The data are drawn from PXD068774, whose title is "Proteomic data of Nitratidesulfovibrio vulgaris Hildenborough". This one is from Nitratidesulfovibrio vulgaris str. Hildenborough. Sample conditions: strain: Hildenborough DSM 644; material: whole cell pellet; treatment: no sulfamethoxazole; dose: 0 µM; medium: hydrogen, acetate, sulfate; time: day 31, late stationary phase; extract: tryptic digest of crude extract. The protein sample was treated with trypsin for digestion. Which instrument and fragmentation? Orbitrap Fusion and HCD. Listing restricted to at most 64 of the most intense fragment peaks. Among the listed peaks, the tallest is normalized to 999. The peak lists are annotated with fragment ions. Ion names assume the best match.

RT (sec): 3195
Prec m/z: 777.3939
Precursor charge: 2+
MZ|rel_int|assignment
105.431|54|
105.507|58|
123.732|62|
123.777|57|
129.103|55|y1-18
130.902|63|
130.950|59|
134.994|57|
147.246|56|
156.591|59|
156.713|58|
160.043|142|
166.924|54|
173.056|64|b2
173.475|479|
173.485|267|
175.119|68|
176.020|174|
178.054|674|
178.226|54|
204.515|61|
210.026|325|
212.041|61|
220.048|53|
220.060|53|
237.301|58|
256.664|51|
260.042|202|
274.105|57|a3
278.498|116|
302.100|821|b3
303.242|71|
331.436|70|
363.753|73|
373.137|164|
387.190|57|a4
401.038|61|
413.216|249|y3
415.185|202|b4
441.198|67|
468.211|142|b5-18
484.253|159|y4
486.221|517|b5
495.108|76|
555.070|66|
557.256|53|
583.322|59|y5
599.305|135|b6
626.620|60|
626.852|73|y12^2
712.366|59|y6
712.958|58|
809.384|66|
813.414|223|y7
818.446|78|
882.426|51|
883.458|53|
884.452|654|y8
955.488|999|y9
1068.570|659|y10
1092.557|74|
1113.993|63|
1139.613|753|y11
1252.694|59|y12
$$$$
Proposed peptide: DGEIAIAATEVAHEK - 99%
Calculated monoisotopic mass: 1552.7733 Da
Mass error: -0.0 ppm
Bonds covered: 11 of 14
Protein match: Uncharacterized protein (DVU_1389, Q72C95)
Neutral mass: 1552.773 Da
Order not shown by the fragments: D1-G2, H13-K15